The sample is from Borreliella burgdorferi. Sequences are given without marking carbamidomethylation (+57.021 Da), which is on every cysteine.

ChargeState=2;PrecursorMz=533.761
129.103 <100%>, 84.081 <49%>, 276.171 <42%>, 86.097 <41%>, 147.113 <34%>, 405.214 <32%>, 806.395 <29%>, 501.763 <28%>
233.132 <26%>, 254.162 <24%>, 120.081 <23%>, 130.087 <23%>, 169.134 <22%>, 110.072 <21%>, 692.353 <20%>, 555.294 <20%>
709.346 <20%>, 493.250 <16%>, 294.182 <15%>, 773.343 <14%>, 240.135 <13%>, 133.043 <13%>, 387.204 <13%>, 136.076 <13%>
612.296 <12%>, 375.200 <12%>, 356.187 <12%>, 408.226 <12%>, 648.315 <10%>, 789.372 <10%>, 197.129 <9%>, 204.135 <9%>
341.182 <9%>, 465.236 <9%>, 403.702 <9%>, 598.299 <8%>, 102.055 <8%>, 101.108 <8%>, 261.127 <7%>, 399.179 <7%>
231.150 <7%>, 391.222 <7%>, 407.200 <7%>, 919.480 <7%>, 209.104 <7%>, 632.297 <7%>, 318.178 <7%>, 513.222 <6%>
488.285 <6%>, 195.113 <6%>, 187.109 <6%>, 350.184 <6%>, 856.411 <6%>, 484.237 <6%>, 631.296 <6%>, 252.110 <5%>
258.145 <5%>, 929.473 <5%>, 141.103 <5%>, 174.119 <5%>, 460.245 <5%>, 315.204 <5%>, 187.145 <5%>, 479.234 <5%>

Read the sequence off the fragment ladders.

A neutral mass of 1065.507 Da follows from the precursor at m/z 533.761 with charge 2+.

y series read C-terminus first; origin at water plus a proton (19.018):
y1 147.113: +128.095 = K
y2 294.182: +147.069 = F
y3 408.226: +114.044 = N
y4 555.294: +147.068 = F
y5 692.353: +137.059 = H
y6 806.395: +114.042 = N
y7 919.480: +113.085 = L/I
Remainder from the last y ion to MH+: 147.03 = M(+15.99)

b series, N-terminal end first, starting from the mass of a proton (1.007):
b2 261.127: +260.120 = tentatively L/I + M(+15.99), or P + Y, order unknown
b? 773.343: +512.216 = a gap that this step does not resolve
Difference between MH+ less water and the last b ion: 275.16 = tentatively F + K, order unknown

The peptide matched here is M(+15.99)LNHFNFK; its mass is calculated as 1065.507 Da. These steps cannot tell L from I.

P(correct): 0.99
Assignments: 147.113 (y_1) | 294.182 (y_2) | 408.226 (y_3) | 555.294 (y_4) | 692.353 (y_5) | 806.395 (y_6) | 403.702 (y_6++) | 919.480 (y_7) | 460.245 (y_7++) | 261.127 (b_2) | 773.343 (b_6) | 129.103 (y_1-H2O) | 130.087 (y_1-NH3) | 276.171 (y_2-H2O) | 789.372 (y_6-NH3) | 197.129 (b_2-CH4SO) | 709.346 (b_6-CH4SO) | 856.411 (b_7-CH4SO) | 233.132 (a_2) | 501.763 (precursor-CH4SO++) | 399.179 (internal NHF) | 513.222 (internal NHFN) | 84.081 (imm. K-NH3) | 86.097 (imm. L/I) | 101.108 (imm. K) | 110.072 (imm. H) | 120.081 (imm. F)